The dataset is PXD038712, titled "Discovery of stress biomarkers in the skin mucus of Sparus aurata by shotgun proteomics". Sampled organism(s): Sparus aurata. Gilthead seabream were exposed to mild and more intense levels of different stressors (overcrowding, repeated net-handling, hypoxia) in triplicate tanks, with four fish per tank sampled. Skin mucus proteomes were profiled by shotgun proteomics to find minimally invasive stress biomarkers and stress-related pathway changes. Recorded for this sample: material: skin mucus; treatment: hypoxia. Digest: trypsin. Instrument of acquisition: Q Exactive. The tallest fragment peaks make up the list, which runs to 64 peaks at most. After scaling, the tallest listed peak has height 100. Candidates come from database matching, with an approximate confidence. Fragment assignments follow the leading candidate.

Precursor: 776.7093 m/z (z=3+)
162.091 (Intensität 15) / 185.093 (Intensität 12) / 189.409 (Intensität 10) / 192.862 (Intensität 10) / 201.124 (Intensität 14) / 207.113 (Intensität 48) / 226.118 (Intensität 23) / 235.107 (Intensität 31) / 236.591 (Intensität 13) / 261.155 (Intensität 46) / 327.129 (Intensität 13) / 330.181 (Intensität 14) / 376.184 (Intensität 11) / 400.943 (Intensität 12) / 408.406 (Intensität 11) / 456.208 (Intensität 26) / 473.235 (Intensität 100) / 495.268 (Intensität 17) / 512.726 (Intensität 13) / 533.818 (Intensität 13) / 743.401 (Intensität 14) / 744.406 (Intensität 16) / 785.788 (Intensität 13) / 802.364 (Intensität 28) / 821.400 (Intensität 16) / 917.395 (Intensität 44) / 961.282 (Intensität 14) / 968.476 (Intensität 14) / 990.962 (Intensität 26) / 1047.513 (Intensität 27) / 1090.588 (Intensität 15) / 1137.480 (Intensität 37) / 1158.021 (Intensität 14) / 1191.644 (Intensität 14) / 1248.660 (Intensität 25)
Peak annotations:
* 201.124 = int SI
* 207.113 = a2
* 226.118 = int QP
* 235.107 = b2
* 261.155 = y2
* 327.129 = int PDN
* 330.181 = b3-H2O
* 376.184 = y3
* 456.208 = y4-NH3
* 473.235 = y4
* 495.268 = b9++
* 744.406 = b7-NH3
* 802.364 = y7
* 917.395 = y8
* 990.962 = y18++
* 1047.513 = y19++
* 1090.588 = b10
* 1137.480 = y10
* 1191.644 = b11
* 1248.660 = b12
Interpretation: FSISAVRDLTTGYDSNQPDNK (99%)
Mods: none
Theoretical neutral mass: 2327.1030 Da
Explained intensity: 75%
Neutral mass: 2327.106 Da